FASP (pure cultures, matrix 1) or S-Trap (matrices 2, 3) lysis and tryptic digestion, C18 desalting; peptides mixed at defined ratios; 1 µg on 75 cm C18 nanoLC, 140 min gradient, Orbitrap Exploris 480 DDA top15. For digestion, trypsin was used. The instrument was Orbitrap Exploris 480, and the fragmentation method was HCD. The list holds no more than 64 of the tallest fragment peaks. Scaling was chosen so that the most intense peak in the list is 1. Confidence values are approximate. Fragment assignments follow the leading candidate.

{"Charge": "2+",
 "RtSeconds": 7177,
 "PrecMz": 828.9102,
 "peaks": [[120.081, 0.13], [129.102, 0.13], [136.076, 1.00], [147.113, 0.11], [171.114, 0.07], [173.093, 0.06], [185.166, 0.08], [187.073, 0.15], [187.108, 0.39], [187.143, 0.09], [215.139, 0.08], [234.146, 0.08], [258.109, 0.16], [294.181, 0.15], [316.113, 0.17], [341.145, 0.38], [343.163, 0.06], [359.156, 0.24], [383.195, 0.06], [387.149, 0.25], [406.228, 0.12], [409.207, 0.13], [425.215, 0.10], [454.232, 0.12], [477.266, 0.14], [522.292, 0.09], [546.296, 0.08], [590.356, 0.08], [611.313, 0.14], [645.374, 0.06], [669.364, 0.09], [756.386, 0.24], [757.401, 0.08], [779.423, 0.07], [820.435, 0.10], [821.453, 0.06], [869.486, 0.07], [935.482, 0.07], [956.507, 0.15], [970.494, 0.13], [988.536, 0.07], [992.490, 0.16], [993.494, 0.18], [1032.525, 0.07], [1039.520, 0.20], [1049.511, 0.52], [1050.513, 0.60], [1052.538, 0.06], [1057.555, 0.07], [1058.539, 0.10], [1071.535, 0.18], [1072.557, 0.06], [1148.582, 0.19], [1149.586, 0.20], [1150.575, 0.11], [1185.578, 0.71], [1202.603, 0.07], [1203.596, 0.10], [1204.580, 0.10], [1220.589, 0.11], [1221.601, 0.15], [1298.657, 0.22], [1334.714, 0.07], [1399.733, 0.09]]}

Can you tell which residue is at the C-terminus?
That is lysine (K).

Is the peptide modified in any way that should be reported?
None to report.

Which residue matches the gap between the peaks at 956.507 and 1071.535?
Gap: 115.028 | Match: aspartate (D) | Residue mass: 115.027

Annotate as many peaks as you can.
147.11 (y1), 294.18 (y2), 409.21 (y3), 522.29 (y4), 669.36 (y5), 756.39 (y6), 869.49 (y7), 956.51 (y8), 1071.54 (y9), 1185.58 (y10), 1298.66 (y11), 187.07 (b2), 258.11 (b3), 359.16 (b4), 129.10 (y1-H2O), 341.15 (b4-H2O), 454.23 (b5-H2O), 343.16 (int(IND)), 120.08 (imm. F)

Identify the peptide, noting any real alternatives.
ADATINDSLSFLDFK
Chance of being right: 0.99
Likely interfering peptide: LTGPLQC(cam)SLSYLVGGDTEIATASK (3+), giving 215.14 (b2), 234.15 (y2), 406.23 (y4), 477.27 (y5), 820.44 (y8), 992.49 (y10), 1049.51 (y11), 1148.58 (y12)